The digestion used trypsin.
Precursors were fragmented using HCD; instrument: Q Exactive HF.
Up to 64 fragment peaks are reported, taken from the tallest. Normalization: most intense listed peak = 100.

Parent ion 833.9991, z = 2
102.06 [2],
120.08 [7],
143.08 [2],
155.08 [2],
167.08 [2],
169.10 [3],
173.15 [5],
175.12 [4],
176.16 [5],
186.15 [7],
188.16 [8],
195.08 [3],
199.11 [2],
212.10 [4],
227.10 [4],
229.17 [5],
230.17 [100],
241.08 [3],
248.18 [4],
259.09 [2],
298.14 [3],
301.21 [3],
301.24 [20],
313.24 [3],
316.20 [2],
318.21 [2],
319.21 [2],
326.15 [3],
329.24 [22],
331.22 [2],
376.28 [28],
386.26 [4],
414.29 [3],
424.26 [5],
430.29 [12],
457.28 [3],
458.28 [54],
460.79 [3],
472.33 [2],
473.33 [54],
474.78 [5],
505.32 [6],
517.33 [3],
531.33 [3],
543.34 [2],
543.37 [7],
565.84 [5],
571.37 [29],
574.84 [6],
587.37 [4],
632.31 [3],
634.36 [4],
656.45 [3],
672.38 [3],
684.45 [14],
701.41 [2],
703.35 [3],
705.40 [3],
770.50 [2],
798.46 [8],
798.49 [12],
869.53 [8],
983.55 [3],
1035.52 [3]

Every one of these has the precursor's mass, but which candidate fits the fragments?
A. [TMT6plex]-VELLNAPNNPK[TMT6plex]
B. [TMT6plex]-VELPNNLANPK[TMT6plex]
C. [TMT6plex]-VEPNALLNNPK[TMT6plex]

A, namely [TMT6plex]-VELLNAPNNPK[TMT6plex]. For the b and y ions, the match counts are 12 for A, 6 for B and 6 for C.

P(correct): 99%
Ion assignments: 376.28 [y1+], 473.33 [y2+], 587.37 [y3+], 701.41 [y4+], 798.46 [y5+], 983.55 [y7+], 329.24 [b1+], 458.28 [b2+], 571.37 [b3+], 684.45 [b4+], 798.49 [b5+], 869.53 [b6+], 301.24 [a1+], 430.29 [a2+], 543.37 [a3+], 656.45 [a4+], 770.50 [a5+], 169.10 [internal AP], 212.10 [internal PN], 326.15 [internal PNN], 102.06 [imm. E], 230.17 [tag ion]